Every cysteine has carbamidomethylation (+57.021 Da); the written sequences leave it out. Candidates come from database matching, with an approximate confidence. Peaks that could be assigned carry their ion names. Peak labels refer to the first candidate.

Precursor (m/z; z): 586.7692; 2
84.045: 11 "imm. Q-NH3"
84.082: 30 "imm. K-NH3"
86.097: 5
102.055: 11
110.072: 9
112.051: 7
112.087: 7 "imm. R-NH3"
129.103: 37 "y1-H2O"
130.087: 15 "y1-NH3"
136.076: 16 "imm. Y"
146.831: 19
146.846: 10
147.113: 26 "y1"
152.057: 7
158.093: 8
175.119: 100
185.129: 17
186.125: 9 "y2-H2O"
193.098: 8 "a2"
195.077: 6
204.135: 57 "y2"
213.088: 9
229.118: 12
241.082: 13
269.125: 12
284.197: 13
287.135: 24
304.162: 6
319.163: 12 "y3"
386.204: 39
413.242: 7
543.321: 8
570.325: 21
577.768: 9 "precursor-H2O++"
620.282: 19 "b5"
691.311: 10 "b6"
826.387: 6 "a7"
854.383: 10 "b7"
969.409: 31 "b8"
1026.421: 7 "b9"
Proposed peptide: GYRQDAYDGK, high, 99%
Formula: C50H73N15O18; Share of listed intensity explained: 47%; Bonds covered: 5 of 9; Source protein: HLA class I histocompatibility antigen, A alpha chain (HLA-A, P04439); Protein positions: 136-145; Organism: Homo sapiens; Residues the ladder does not order: G1-D5

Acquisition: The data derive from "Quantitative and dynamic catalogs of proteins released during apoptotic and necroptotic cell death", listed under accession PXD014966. The sample was prepared from Homo sapiens. The sample: treatment: vehicle (DMSO); time: 7 h; method: label-free. The peptides result from digestion with trypsin. The method of fragmentation was HCD.